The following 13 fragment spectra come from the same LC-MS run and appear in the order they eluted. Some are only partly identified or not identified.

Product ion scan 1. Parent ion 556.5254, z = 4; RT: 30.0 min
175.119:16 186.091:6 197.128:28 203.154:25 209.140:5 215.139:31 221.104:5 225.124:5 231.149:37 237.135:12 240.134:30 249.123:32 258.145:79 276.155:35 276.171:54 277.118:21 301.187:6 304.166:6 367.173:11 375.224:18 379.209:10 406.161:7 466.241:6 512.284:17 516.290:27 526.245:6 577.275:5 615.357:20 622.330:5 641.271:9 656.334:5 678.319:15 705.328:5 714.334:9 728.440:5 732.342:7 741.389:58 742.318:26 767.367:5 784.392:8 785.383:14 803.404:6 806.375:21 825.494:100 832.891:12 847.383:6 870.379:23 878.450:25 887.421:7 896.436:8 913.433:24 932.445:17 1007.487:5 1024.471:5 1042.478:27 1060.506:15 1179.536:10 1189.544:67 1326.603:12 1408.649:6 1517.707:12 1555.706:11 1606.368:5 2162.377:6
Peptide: (+57.02)-VFEEIRQEQEHTQHVEK (35%); none of these (65%)
Peak identities:
276.155: y2
375.224: y3
512.284: y4
741.389: y6
878.450: y7
1007.487: y8
304.166: b2
258.145: y2-H2O
622.330: y5-H2O
887.421: y14-NH3++
276.171: a2
367.173: int HTQ
406.161: int FEE
466.241: int TQHV

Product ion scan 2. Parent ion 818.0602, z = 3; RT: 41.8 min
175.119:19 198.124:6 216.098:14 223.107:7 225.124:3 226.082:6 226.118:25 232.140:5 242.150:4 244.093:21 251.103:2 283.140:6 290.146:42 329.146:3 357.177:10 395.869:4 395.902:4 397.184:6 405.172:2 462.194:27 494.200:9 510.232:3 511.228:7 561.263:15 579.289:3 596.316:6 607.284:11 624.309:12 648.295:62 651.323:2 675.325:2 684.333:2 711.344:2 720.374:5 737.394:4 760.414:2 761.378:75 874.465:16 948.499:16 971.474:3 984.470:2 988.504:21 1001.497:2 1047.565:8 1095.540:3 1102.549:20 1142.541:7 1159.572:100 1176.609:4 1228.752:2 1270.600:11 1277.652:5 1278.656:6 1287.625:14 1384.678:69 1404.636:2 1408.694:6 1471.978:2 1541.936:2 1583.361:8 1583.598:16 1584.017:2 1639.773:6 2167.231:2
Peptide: NEIQAEQTEMTEVSTKNELEK with an M+1 precursor (90%)
Peak identities:
760.414: y6
948.499: y8
1047.565: y9
1176.609: y10
1277.652: y11
1408.694: y12
244.093: b2
357.177: b3
1159.572: y10-NH3
1095.540: y19-H2O++
226.082: b2-H2O
216.098: a2
329.146: int QAE
1278.656: y11 isotope

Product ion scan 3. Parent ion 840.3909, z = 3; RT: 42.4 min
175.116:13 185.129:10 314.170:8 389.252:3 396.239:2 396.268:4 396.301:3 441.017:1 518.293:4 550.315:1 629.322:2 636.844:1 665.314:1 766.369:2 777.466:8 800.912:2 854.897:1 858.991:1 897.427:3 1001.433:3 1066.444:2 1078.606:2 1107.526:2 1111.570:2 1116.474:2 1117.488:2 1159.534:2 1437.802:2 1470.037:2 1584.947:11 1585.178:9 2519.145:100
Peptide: ALEISEQESAQREESYEETIR with a sodium ion in place of a proton (+21.982 Da); the site is not settled (40%); none of these (60%)
Peak identities:
175.116: y1
389.252: y3
518.293: y4
897.427: y7
185.129: b2
314.170: b3
665.314: b6
1001.433: b17++
1116.474: b19++
629.322: y5-H2O
854.897: y14-H2O++
2519.145: parent

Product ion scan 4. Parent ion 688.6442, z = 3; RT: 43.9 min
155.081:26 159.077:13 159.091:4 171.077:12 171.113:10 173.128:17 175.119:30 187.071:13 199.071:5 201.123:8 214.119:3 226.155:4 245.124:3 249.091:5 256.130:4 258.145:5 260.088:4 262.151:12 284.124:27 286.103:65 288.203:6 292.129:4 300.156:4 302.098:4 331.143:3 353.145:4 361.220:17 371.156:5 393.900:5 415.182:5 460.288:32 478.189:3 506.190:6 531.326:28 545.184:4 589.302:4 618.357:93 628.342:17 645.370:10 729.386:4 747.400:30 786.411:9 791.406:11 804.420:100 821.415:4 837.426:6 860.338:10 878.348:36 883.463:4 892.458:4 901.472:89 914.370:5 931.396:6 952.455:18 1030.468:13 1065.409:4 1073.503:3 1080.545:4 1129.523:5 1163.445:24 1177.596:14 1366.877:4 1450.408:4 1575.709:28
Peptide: IGEDGFSGDP(+15.99)GDPGESAVVSR (70%); none of these (30%)
Peak identities:
175.119: y1
262.151: y2
361.220: y3
460.288: y4
531.326: y5
618.357: y6
747.400: y7
804.420: y8
901.472: y9
171.113: b2
300.156: b3
415.182: b4
878.348: b9
1163.445: b12
245.124: y2-NH3
729.386: y7-H2O
786.411: y8-H2O
883.463: y9-H2O
860.338: b9-H2O
155.081: int PG
159.077: int SA
171.077: int P(+15.99)G
187.071: int GE
258.145: int SAV
260.088: int SGD
284.124: int PGE
286.103: int GDP(+15.99)
292.129: int GFS
302.098: int GED
371.156: int PGES

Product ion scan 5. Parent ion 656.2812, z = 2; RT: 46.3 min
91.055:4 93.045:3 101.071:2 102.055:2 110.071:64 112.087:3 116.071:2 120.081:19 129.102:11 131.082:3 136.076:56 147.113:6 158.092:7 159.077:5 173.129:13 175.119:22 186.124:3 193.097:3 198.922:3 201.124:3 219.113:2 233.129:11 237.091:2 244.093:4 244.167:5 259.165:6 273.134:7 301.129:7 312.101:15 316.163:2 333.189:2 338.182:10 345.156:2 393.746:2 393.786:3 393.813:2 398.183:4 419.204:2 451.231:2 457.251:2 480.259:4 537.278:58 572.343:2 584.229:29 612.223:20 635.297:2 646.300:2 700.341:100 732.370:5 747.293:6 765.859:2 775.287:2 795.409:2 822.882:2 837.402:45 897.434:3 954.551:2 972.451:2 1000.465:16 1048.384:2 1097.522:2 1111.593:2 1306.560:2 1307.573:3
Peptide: C(+39.99)APYHYGFSAR (75%); none of these (25%)
Peak identities:
175.119: y1
333.189: y3
480.259: y4
537.278: y5
700.341: y6
837.402: y7
419.204: y7++
1000.465: y8
1097.522: y9
312.101: b3
612.223: b5
775.287: b6
158.092: y1-NH3
316.163: y3-NH3
584.229: a5
747.293: a6
131.082: int SA-CO
159.077: int SA
273.134: int YH-CO
301.129: int YH
398.183: int PYH
110.071: Imm-H
112.087: Imm-R-NH3
120.081: Imm-F
136.076: Imm-Y

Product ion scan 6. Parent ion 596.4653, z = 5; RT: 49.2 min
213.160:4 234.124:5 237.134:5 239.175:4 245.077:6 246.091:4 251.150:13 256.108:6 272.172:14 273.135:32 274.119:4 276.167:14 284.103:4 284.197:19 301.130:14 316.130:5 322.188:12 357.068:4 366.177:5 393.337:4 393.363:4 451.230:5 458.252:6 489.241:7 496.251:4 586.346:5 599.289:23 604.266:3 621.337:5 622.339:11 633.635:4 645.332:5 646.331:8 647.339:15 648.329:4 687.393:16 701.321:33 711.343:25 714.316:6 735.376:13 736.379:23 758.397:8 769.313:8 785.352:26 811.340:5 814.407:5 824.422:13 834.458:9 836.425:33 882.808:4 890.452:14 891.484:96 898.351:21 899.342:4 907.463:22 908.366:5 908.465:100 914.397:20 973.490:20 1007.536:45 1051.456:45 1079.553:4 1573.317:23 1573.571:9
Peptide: IHN(+0.98)SSNDEMNLGSWELVHEADGHETR (85%); IHNSSN(+0.98)DEMNLGSWELVHEADGHETR (5%)
Peak identities for the first candidate:
276.167: y2
599.289: y5
714.316: y6
785.352: y7
914.397: y8
1051.456: y9
251.150: b2
366.177: b3
769.313: b7
898.351: b8

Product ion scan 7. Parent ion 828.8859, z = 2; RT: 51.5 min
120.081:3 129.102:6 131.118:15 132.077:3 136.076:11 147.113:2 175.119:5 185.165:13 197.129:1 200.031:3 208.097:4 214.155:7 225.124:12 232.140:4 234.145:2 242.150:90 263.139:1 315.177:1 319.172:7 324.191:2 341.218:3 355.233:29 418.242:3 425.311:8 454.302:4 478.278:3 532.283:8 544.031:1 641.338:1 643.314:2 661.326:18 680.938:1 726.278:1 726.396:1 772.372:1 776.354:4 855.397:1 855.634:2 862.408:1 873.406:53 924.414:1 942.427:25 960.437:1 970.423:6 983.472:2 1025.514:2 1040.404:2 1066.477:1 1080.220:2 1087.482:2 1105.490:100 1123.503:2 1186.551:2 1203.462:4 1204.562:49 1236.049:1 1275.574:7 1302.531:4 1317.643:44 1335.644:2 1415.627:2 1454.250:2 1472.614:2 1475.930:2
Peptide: IQIVYS(+79.97)PDENVSGR (99%)
Peak identities:
175.119: y1
232.140: y2
319.172: y3
418.242: y4
532.283: y5
661.326: y6
776.354: y7
873.406: y8
1040.404: y9
1203.462: y10
1302.531: y11
1415.627: y12
242.150: b2
355.233: b3
454.302: b4
643.314: y6-H2O
855.397: y8-H2O
942.427: y9-H3PO4
1105.490: y10-H3PO4
1204.562: y11-H3PO4
1317.643: y12-H3PO4
225.124: b2-NH3
214.155: a2
263.139: int VY
341.218: int QIV
136.076: Imm-Y

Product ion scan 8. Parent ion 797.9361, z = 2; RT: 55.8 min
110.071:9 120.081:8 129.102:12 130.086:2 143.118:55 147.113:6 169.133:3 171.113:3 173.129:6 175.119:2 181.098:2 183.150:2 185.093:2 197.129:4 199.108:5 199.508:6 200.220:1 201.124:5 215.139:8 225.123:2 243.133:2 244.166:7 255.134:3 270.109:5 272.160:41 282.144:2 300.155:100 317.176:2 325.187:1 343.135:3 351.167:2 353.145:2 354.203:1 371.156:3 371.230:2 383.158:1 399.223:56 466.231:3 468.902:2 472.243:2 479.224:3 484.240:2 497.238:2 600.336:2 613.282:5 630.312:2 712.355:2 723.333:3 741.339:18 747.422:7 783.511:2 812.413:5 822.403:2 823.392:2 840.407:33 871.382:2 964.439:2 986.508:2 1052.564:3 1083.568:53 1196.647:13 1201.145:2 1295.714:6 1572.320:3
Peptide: (+57.02)-LEVLPGDTLEQVPK (90%)
Peak identities:
147.113: y1
244.166: y2
600.336: y5
986.508: y9
1083.568: y10
1196.647: y11
1295.714: y12
171.113: b1
300.155: b2
399.223: b3
129.102: y1-H2O
130.086: y1-NH3
282.144: b2-H2O
143.118: a1
272.160: a2
371.230: a3
169.133: int VP-CO
197.129: int VP
215.139: int TL
225.123: int LE-H2O
243.133: int LE
270.109: int PGD
325.187: int QVP
371.156: int PGDT
472.243: int TLEQ
484.240: int PGDTL
613.282: int PGDTLE

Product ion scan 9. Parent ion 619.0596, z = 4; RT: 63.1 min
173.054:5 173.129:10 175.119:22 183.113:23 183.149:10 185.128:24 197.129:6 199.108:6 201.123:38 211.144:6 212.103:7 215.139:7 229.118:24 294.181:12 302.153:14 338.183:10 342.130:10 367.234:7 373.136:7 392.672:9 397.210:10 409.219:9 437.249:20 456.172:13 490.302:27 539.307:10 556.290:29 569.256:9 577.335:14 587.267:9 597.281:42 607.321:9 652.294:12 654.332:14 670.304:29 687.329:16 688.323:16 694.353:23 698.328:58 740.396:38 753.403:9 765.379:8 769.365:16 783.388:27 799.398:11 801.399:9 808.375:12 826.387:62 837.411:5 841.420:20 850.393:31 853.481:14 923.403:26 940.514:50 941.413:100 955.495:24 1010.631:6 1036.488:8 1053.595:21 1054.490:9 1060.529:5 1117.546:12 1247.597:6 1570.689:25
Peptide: LDPNKGPM(+15.99)IDKEGPIYMFFSR with an M+2 precursor (70%); LDPNKGP(+15.99)MIDKEGPIYMFFSR with an M+2 precursor (15%); none of these (15%)
Peak identities for the first candidate:
175.119: y1
409.219: y3
556.290: y4
687.329: y5
850.393: y6
1060.529: y8
1117.546: y9
229.118: b2
670.304: y5-NH3
607.321: b6-H2O
201.123: a2

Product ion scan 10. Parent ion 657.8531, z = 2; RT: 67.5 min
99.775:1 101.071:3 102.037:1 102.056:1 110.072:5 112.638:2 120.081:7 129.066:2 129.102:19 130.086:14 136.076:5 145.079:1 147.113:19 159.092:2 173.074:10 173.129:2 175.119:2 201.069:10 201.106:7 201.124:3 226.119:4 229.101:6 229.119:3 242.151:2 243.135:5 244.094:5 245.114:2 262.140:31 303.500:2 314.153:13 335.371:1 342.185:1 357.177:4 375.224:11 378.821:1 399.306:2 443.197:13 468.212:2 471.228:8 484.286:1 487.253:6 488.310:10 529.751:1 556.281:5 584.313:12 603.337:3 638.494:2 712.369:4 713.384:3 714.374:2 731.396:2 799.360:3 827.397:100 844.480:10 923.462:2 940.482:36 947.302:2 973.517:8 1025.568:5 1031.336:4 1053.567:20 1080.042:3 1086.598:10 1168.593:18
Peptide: not identified

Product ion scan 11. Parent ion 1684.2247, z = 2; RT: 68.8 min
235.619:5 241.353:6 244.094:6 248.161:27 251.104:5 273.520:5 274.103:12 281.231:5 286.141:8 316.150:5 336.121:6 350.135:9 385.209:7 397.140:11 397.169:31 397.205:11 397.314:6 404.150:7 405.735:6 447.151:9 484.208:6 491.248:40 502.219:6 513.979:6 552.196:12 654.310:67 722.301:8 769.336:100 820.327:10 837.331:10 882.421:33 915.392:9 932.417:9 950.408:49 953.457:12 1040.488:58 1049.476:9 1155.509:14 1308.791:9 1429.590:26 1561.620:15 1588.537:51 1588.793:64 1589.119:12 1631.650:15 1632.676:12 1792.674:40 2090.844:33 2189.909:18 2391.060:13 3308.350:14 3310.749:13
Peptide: VESGEYDGLVEVANIC(+57.02)AMC(+57.02)N(+0.98)DSAIDYNETK (45%); none of these (55%)
Peak identities:
248.161: y2
491.248: y4
654.310: y5
769.336: y6
882.421: y7
953.457: y8
1040.488: y9
1155.509: y10
1561.620: y13
1632.676: y14
1792.674: y15
2090.844: y18
2189.909: y19
316.150: b3
502.219: b5
837.331: b8
950.408: b9
1049.476: b10
484.208: b5-H2O
244.094: int NE
274.103: int ESG
286.141: int DGL
336.121: int YDG
350.135: int GEY
385.209: int DGLV

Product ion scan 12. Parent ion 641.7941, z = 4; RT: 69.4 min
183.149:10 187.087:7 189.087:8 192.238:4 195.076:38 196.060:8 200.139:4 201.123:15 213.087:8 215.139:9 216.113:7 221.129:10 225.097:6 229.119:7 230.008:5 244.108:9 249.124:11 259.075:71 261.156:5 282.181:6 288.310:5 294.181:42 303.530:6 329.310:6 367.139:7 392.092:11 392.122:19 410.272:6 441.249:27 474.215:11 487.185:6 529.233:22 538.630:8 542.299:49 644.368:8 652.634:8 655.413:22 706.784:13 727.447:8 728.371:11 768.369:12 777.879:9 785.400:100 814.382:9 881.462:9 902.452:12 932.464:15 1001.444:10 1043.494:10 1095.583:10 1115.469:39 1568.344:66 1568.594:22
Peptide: EM(+15.99)IN(+0.98)GEYRHEIDQFGWTFFK (90%)
Peak identities:
294.181: y2
441.249: y3
221.129: y3++
542.299: y4
728.371: y5
785.400: y6
932.464: y7
777.879: y12++
768.369: y6-NH3
1043.494: y8-NH3
213.087: b2-CH4SO
259.075: b2-H2O
487.185: b4-H2O
201.123: int IN(+0.98)-CO
216.113: int GW-CO
229.119: int IN(+0.98)
244.108: int GW
249.124: int TF

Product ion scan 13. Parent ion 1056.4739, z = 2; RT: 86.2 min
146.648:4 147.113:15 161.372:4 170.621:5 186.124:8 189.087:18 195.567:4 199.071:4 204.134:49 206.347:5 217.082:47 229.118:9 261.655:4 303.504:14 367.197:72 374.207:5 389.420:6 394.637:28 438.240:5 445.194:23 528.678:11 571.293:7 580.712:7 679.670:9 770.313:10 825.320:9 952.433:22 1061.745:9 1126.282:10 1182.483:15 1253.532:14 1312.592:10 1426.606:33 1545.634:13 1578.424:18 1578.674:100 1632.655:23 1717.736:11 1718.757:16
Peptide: SEIDLQDIMDAYESIYGK, carrying a sodium ion in place of a proton (+21.982 Da) at an undetermined site (90%)
Peak identities:
147.113: y1
204.134: y2
367.197: y3
1426.606: y12
217.082: b2
445.194: b4
1182.483: b10
1253.532: b11
1545.634: b13
1632.655: b14
186.124: y2-H2O
199.071: b2-H2O
189.087: a2
229.118: int ID

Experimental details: Species: Schistosoma mansoni. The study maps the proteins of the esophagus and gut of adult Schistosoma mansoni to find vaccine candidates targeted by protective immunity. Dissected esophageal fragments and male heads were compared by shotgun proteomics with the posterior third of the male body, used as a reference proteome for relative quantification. Conditions of this sample: material: esophageal fragment; time: adult, 45 days after mouse infection. Cleaved with trypsin.